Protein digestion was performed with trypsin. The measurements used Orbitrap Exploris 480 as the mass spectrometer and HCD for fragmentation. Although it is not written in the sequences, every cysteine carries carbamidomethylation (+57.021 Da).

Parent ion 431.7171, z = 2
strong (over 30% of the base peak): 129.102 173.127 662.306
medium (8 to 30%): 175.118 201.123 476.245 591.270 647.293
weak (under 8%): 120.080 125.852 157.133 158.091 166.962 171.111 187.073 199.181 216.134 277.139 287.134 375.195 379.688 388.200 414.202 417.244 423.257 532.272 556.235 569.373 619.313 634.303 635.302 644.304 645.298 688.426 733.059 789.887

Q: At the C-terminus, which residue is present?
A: R, arginine.

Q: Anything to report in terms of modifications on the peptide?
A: The answer is no.

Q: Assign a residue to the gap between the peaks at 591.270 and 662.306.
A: Gap: 71.036 | Match: alanine (A) | Residue mass: 71.037

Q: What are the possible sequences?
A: SLADTAER - 99%

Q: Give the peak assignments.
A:
mz,ion
173.127,a2
662.306,y6
201.123,b2
476.245,y4
591.270,y5
175.118,y1
388.200,y7 2+
158.091,y1-NH3
375.195,y3
287.134,y2-NH3
379.688,y7-NH3 2+

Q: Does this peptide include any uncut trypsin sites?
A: None were missed.

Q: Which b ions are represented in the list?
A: b2.

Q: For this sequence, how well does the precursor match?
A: The error is +0.5 ppm, given a calculated m/z of 431.7169.

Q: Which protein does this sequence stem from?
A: NADAR domain-containing protein (sna-3, Q9GYR5), residues 766 to 773.